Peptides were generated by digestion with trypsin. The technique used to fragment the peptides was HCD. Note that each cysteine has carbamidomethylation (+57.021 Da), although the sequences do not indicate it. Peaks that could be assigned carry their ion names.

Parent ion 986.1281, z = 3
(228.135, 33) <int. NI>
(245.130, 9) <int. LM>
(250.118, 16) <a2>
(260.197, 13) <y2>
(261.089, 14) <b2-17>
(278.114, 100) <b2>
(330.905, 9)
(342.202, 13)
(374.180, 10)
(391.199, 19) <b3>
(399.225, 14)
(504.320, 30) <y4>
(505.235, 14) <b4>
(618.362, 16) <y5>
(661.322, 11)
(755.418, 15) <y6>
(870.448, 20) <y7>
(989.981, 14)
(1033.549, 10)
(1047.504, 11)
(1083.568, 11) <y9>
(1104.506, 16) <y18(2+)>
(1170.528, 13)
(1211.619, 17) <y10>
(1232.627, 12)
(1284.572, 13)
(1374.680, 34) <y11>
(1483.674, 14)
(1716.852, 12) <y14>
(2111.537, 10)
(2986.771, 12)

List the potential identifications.
YNINLMDDFNNDIYQNVDHNPFLK
ID confidence: 0.99

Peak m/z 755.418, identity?
The signal at m/z 755.418 corresponds to y6, namely the last 6 residues (HNPFLK), charge 1+.